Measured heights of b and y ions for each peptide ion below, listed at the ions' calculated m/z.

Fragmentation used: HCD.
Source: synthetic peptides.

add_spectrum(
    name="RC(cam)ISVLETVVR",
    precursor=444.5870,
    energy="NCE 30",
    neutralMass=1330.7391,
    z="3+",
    peak_list=[(175.119,28,"y1"),(237.655,1,"y4++"),(259.131,8,"b4++"),(274.187,18,"y2"),(317.139,4,"b2"),(373.256,17,"y3"),(430.223,8,"b3"),(474.303,62,"y4"),(517.255,38,"b4"),(588.326,44,"y10++"),(603.346,73,"y5"),(616.324,100,"b5"),(716.430,27,"y6"),(729.408,23,"b6"),(815.499,3,"y7"),(858.450,6,"b7")]
)

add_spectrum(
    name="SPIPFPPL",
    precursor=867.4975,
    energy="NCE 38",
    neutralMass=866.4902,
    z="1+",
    peak_list=[(185.092,10,"b2"),(229.155,57,"y2"),(298.176,6,"b3"),(326.207,100,"y3"),(395.229,6,"b4")]
)

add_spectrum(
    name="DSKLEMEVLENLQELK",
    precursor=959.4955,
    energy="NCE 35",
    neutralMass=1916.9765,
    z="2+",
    peak_list=[(147.113,56,"y1"),(260.197,49,"y2"),(331.161,52,"b3"),(389.239,33,"y3"),(444.245,100,"b4"),(517.298,52,"y4"),(573.288,66,"b5"),(630.382,29,"y5"),(704.328,16,"b6"),(744.425,40,"y6"),(873.468,26,"y7"),(986.552,38,"y8"),(1085.620,26,"y9"),(1214.663,12,"y10"),(1345.703,11,"y11")]
)

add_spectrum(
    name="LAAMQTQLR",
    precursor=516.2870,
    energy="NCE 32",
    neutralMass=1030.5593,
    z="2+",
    peak_list=[(175.119,14,"y1"),(185.128,84,"b2"),(256.166,45,"b3"),(288.203,8,"y2"),(323.188,4,"y5++"),(387.206,2,"b4"),(388.708,9,"y6++"),(416.262,10,"y3"),(424.226,2,"y7++"),(459.745,1,"y8++"),(517.309,49,"y4"),(645.368,76,"y5"),(776.408,52,"y6"),(847.445,100,"y7"),(918.483,35,"y8")]
)

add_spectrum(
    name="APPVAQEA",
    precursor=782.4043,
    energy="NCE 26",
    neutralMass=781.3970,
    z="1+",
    peak_list=[(169.097,33,"b2"),(219.098,3,"y2"),(266.150,30,"b3"),(347.156,9,"y3"),(365.218,76,"b4"),(418.193,10,"y4"),(436.255,100,"b5"),(564.314,86,"b6"),(614.314,58,"y6"),(693.357,100,"b7"),(711.367,86,"y7")]
)

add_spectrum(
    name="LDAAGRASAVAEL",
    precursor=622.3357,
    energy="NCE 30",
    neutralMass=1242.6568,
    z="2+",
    peak_list=[(132.102,40,"y1"),(229.118,49,"b2"),(261.145,13,"y2"),(300.155,35,"b3"),(332.182,15,"y3"),(371.193,9,"b4"),(407.214,12,"b9++"),(456.749,13,"b10++"),(492.267,6,"b11++"),(742.384,24,"b8"),(813.421,66,"b9"),(873.479,23,"y9"),(912.490,100,"b10"),(944.516,26,"y10"),(983.527,98,"b11"),(1015.553,26,"y11"),(1112.569,38,"b12")]
)

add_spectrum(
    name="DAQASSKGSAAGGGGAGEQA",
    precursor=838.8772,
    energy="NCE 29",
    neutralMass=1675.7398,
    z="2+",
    peak_list=[(187.071,47,"b2"),(218.114,92,"y2"),(315.130,100,"b3"),(347.156,9,"y3"),(386.167,80,"b4"),(404.178,25,"y4"),(473.199,23,"b5"),(475.215,12,"y5"),(532.236,16,"y6"),(544.752,2,"b13++"),(560.231,8,"b6"),(573.263,10,"b14++"),(601.773,31,"b15++"),(637.292,20,"b16++"),(646.279,17,"y8"),(665.803,12,"b17++"),(681.816,1,"y17++"),(688.326,8,"b7"),(703.301,43,"y9"),(730.324,18,"b18++"),(745.348,9,"b8"),(745.845,6,"y18++"),(774.338,26,"y10"),(781.364,1,"y19++"),(794.353,6,"b19++"),(832.380,23,"b9"),(845.375,11,"y11"),(903.417,27,"b10"),(932.407,2,"y12"),(974.454,36,"b11"),(989.428,9,"y13"),(1031.475,12,"b12"),(1088.497,12,"b13"),(1117.523,8,"y14"),(1145.518,19,"b14"),(1202.540,17,"b15"),(1204.555,15,"y15"),(1273.577,36,"b16"),(1291.587,17,"y16"),(1330.598,8,"b17"),(1362.624,11,"y17"),(1459.641,12,"b18")]
)

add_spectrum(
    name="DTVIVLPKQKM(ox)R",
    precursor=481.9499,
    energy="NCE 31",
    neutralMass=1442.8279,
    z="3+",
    peak_list=[(175.119,10,"y1"),(217.082,26,"b2"),(316.150,10,"b3"),(353.705,4,"y5++"),(402.231,74,"y6++"),(429.234,4,"b4"),(450.249,5,"y3"),(458.773,41,"y7++"),(508.308,63,"y8++"),(564.850,100,"y9++"),(578.308,6,"y4"),(614.384,54,"y10++"),(706.403,3,"y5"),(803.456,35,"y6"),(916.540,5,"y7"),(1015.608,3,"y8")]
)

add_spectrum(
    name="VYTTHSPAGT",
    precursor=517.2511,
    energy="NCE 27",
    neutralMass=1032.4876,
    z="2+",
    peak_list=[(120.066,26,"y1"),(177.087,25,"y2"),(263.139,41,"b2"),(345.177,13,"y4"),(364.187,4,"b3"),(386.185,2,"y8++"),(429.211,3,"b8++"),(432.209,8,"y5"),(457.722,5,"b9++"),(467.717,5,"y9++"),(569.268,8,"y6"),(602.293,6,"b5"),(670.315,10,"y7"),(689.325,19,"b6"),(771.363,100,"y8"),(786.378,2,"b7"),(857.415,42,"b8"),(914.437,23,"b9"),(934.427,29,"y9")]
)

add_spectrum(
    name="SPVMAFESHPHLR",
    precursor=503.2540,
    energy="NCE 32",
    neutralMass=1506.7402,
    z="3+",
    peak_list=[(175.119,27,"y1"),(185.092,39,"b2"),(213.135,2,"y3++"),(261.661,12,"y4++"),(284.160,22,"b3"),(288.203,7,"y2"),(330.190,5,"y5++"),(373.706,8,"y6++"),(415.201,3,"b4"),(425.262,10,"y3"),(438.228,9,"y7++"),(511.762,30,"y8++"),(522.315,100,"y4"),(547.281,45,"y9++"),(612.801,57,"y10++"),(633.307,2,"b6"),(659.374,15,"y5"),(662.335,23,"y11++"),(710.861,4,"y12++"),(875.448,16,"y7"),(1022.517,9,"y8"),(1093.554,11,"y9")]
)